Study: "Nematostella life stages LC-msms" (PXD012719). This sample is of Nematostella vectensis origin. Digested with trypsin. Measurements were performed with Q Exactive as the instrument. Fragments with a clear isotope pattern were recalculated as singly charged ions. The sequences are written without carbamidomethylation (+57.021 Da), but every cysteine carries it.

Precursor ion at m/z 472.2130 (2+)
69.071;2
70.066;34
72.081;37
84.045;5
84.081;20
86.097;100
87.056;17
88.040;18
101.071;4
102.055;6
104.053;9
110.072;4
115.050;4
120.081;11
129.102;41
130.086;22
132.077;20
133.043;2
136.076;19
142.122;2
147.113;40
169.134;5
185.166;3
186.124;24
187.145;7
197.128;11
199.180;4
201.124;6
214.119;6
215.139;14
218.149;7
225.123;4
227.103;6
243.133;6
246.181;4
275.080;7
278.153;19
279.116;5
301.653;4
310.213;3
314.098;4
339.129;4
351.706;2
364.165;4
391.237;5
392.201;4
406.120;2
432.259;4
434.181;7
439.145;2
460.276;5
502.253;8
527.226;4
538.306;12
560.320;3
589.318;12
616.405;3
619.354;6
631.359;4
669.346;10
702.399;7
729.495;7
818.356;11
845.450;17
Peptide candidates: {"NCMFIMK": 0.98}
Modifications: only the fixed ones; Elemental formula: C40H66N10O10S3; Calculated mass: 942.4126 Da; Error: -1.2 ppm; Cleavages seen: 5 of 6; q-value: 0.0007; Protein match: Xylose isomerase (NEMVEDRAFT_v1g229384, A7S4Q7); Protein positions: 280-286; Organism: Nematostella vectensis; Precursor neutral mass: 942.411 Da; Order not fixed by the main ion series: N1-C2
Annotated peaks: {"y1": 147.113, "y2": 278.153, "y3": 391.237, "y4": 538.306, "y5": 669.346, "b2": 275.080, "b3": 406.120, "y1-H2O": 129.102, "y1-NH3": 130.086, "a1": 87.056, "MFI internal": 392.201, "CMF internal": 439.145, "K-NH3 immonium": 84.081, "L/I immonium": 86.097, "M immonium": 104.053, "F immonium": 120.081, "C(cam) immonium": 133.043}